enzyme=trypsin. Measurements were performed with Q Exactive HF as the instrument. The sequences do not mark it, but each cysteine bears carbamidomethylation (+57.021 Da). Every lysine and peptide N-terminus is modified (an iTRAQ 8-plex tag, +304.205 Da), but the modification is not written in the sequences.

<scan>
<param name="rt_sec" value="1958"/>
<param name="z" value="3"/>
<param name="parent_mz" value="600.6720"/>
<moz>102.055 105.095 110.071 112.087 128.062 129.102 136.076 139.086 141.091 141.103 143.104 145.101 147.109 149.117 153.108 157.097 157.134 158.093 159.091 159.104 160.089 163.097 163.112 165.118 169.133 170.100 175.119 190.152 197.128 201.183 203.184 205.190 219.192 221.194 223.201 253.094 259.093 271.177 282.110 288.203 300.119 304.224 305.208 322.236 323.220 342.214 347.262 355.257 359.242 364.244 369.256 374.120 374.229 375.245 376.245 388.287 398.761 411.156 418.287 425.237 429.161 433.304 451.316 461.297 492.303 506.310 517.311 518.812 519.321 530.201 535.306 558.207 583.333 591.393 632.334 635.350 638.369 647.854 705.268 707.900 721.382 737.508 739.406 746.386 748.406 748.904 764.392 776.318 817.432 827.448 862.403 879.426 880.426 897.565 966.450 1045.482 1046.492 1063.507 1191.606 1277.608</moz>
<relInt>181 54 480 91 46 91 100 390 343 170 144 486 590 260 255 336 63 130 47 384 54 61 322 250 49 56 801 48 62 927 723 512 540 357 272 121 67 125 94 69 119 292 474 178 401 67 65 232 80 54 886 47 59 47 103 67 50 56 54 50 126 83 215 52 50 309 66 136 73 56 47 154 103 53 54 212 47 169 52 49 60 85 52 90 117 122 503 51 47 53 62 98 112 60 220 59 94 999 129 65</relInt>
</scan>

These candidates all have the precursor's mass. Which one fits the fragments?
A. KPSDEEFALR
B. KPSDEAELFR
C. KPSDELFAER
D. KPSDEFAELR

A; KPSDEEFALR.

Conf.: 0.99
Explained peaks:
* 102.06 = Imm-E
* 112.09 = Imm-R-NH3
* 158.09 = y_1-NH3
* 175.12 = y_1
* 271.18 = y_2-NH3
* 282.11 = int(PSD-H2O)
* 288.20 = y_2
* 300.12 = int(PSD)
* 342.21 = y_3-NH3
* 359.24 = y_3
* 369.26 = b_1++
* 374.12 = int(DEE)
* 429.16 = int(PSDE)
* 461.30 = b_3++
* 506.31 = y_4
* 518.81 = b_4++
* 583.33 = b_5++
* 635.35 = y_5
* 647.85 = b_6++
* 705.27 = int(PSDEEF)
* 721.38 = b_7++
* 737.51 = b_1
* 746.39 = y_6-H2O
* 748.41 = b_8-NH3++
* 748.90 = b_8-NH3++ iso1
* 764.39 = y_6
* 862.40 = y_7-NH3
* 879.43 = y_7
* 966.45 = y_8
* 1045.48 = y_9-H2O
* 1046.49 = y_9-NH3
* 1063.51 = y_9